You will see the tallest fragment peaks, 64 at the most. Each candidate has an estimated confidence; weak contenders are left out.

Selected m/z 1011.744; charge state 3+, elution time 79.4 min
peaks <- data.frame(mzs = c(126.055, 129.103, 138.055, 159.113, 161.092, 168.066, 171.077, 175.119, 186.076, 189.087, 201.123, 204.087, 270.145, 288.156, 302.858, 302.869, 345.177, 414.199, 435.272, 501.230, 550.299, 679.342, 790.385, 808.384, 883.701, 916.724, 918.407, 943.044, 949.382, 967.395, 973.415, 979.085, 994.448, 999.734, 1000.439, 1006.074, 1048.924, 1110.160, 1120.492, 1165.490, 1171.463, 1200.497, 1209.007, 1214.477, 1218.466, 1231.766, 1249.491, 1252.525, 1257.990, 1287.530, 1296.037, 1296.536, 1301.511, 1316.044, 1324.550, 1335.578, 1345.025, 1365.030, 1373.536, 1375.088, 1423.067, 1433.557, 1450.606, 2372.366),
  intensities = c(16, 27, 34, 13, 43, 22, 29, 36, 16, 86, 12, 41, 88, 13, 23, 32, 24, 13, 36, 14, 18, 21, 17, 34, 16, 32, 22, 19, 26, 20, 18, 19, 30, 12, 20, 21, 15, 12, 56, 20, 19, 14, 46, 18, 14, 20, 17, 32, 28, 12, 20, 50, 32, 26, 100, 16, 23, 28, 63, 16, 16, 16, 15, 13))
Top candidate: TSVGSSSSDEYKQEDSQGS[+79.9663]GEEEDFIR
Chance of being right: 99%
Elemental formula: C119H182N33O58P
Explained intensity: 65%
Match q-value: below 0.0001
Source protein: Protein piccolo (PCLO, Q9Y6V0)
Residues: 1531-1557
Neutral mass: 3032.210 Da
Order taken from the database: T1-S2, S8-E10, K12-D15, S16-Q17, G18-S19, G20-E21, F25-I26
Matched peaks: 161.092 is a(2) | 171.077 is b(2)-18 | 175.119 is y(1) | 189.087 is b(2) | 270.145 is b(3)-18 | 288.156 is b(3) | 345.177 is b(4) | 414.199 is b(5)-18 | 435.272 is y(3) | 501.230 is b(6)-18 | 550.299 is y(4) | 679.342 is y(5) | 808.384 is y(6) | 918.407 is y(16)-98^2 | 967.395 is y(16)^2 | 979.085 is prec-98^3 | 994.448 is y(8) | 1006.074 is prec-17^3 | 1048.924 is y(17)^2 | 1120.492 is y(10)-98 | 1165.490 is y(20)-98^2 | 1209.007 is y(21)-98^2 | 1214.477 is y(20)^2 | 1218.466 is y(10) | 1252.525 is y(22)-98^2 | 1257.990 is y(21)^2 | 1296.037 is y(23)-98^2 | 1296.536 is y(23)-98^2+i | 1301.511 is y(22)^2 | 1324.550 is y(24)-98^2 | 1335.578 is y(12)-98 | 1345.025 is y(23)^2 | 1365.030 is y(24)-17^2 | 1423.067 is y(25)^2 | 1433.557 is y(12) | 1450.606 is y(13)-98

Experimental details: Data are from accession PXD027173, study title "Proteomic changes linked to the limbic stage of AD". Origin (species): Homo sapiens. The sample: material: brain tissue, entorhinal cortex; clinical group: Alzheimer's disease (Braak stage III-IV); extract: Fe(III)-IMAC phosphopeptide enrichment. For digestion, trypsin was used. The peptide ions were fragmented by HCD; the mass spectrometer was Q Exactive HF.